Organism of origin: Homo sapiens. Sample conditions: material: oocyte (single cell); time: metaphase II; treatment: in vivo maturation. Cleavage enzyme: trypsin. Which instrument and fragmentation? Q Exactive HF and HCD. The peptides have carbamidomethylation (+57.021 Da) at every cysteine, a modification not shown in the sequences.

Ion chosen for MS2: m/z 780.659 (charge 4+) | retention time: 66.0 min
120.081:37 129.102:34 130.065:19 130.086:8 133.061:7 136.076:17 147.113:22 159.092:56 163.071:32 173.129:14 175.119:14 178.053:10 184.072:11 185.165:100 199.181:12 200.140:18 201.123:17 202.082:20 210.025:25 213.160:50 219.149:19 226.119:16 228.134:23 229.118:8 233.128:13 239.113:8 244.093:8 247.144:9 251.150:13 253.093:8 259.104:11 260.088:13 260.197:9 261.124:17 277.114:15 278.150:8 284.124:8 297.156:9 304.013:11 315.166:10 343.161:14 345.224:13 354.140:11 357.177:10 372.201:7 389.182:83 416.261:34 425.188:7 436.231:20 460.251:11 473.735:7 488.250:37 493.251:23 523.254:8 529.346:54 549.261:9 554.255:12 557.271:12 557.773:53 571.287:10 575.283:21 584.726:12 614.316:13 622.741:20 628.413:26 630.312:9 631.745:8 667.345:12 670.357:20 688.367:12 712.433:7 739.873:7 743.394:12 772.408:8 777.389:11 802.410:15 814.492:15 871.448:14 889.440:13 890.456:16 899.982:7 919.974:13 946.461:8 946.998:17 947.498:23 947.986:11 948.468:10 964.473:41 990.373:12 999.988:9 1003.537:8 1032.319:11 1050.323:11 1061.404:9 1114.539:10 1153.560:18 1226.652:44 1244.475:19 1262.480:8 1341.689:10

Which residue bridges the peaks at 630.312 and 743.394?
The distance between the peaks is 113.082, which fits the residue mass of leucine or isoleucine (L/I), 113.084.

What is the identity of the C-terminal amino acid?
Arginine, written R.

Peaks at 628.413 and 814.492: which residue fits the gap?
The gap is 186.079, which matches tryptophan (W), residue mass 186.079.

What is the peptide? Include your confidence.
LHQHNLQNEILSITHDPGEEWVLAGLR
P(correct): 0.99

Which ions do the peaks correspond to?
Imm-W (159.092), y1+ (175.119), b2+ (251.150), PGE internal (284.124), y3+ (345.224), THD internal (354.140), NEI internal (357.177), b6++ (372.201), y4+ (416.261), b7++ (436.231), b8++ (493.251), y5+ (529.346), b9-NH3++ (549.261), b9++ (557.773), b10++ (614.316), y6+ (628.413), b5+ (630.312), y13++ (739.873), b6+ (743.394), y7+ (814.492), b7+ (871.448), y16++ (890.456), y17++ (946.998), y17++ isotope (947.498), y18++ (1003.537), b9+ (1114.539), b20++ (1153.560), y11+ (1226.652), y12+ (1341.689)